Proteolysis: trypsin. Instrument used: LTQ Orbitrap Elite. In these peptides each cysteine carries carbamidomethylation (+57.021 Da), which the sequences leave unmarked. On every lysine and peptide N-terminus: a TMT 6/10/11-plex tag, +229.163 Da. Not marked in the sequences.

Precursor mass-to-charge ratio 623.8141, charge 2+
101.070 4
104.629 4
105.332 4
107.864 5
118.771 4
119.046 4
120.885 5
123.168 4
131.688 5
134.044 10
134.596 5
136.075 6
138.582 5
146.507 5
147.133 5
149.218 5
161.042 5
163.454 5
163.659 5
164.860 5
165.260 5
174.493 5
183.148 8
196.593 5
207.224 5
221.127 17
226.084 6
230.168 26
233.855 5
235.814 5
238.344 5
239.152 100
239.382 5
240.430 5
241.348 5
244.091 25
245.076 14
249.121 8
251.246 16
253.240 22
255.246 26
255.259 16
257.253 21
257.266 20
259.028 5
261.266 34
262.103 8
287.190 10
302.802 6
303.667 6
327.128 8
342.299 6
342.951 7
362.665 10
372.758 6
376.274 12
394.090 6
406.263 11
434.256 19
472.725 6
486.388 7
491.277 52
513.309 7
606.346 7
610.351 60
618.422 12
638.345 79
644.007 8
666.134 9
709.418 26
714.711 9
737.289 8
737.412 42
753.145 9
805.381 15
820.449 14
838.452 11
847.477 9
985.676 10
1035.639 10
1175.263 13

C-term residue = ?
Aspartate, written D.

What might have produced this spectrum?
GFGFVTFQD
How sure: almost certain, 99%

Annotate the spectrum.
101.070 → imm(Q)
134.044 → y1
230.168 → whole tag
244.091 → y2-H2O
245.076 → y2-NH3
262.103 → y2
287.190 → b1
406.263 → a2
434.256 → b2
491.277 → b3
610.351 → a4
638.345 → b4
709.418 → a5
737.412 → b5
820.449 → b6-H2O
838.452 → b6

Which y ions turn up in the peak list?
y1 and y2.

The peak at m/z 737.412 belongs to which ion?
Ion b5 is the peak at m/z 737.412: the first 5 residues (GFGFV), charge 1+.